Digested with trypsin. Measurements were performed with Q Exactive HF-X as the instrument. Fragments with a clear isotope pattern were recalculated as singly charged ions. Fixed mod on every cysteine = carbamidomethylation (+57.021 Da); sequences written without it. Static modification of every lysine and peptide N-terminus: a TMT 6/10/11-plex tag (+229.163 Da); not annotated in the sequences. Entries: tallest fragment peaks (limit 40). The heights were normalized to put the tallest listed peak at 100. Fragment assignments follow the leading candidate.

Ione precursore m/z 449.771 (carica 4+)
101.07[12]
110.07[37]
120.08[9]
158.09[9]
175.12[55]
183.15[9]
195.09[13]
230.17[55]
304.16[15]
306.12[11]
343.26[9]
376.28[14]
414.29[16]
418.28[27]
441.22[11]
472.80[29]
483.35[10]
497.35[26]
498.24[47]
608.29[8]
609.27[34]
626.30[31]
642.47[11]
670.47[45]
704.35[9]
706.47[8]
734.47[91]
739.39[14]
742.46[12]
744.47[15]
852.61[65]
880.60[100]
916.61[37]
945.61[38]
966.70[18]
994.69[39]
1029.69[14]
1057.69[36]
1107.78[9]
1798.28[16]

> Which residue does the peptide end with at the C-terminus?
Arginine (R)

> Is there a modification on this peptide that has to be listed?
Yes, modified as follows: oxidation on M1.

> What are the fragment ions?
y1 = 175.12 | y2 = 304.16 | y3 = 441.22 | y4 = 498.24 | y5 = 626.30 | y6 = 739.39 | b2 = 734.47 | b4++ = 472.80 | b5 = 1057.69 | y1-NH3 = 158.09 | y5-H2O = 608.29 | y5-NH3 = 609.27 | b2-CH4SO = 670.47 | b4-CH4SO = 880.60 | a2 = 706.47 | a5 = 1029.69 | imm Q = 101.07 | imm H = 110.07 | tag ion = 230.17

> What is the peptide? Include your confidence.
- M(ox)KPILLQGHER - 99%

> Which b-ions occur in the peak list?
b2, b4 and b5.

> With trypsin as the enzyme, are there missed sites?
No site was missed.

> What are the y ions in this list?
y1, y2, y3, y4, y5 and y6.